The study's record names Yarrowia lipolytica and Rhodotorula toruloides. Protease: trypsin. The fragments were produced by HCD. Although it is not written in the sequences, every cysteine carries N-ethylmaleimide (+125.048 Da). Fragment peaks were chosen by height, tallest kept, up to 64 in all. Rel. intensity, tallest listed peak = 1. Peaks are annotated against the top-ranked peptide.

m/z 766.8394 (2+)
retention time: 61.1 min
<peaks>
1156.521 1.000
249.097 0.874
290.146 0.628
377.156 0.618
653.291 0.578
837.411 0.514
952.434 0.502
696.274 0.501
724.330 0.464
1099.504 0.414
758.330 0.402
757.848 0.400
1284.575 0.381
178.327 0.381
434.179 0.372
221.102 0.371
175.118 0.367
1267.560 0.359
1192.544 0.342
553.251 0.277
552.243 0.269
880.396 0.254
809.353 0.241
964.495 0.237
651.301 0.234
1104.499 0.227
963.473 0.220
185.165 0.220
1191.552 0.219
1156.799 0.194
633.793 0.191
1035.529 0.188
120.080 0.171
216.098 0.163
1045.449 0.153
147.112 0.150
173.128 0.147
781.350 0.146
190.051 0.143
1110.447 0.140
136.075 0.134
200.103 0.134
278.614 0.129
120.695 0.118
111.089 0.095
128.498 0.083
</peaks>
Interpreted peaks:
ion	m/z
imm F	120.08
y1	175.12
a2	221.10
b2	249.10
y2	290.15
b3	377.16
b4	434.18
y4	552.24
y11-H2O(2+)	633.79
y5	653.29
b6	696.27
y6	724.33
precursor-H2O(2+)	757.85
precursor-NH3(2+)	758.33
b7	809.35
y7	837.41
b8	880.40
y8	952.43
y9	1099.50
y10	1156.52
y11-NH3	1267.56
y11	1284.58
Leading candidate: (pyro)-QHQGFDLATFDDR
Match confidence: secure
PTMs: cyclisation to pyroglutamate on the N-terminus
Molecular formula: C67H93N19O23
Matched intensity: 69%
Bonds covered: 10 of 12
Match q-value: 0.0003
Observed mass: 1531.664 Da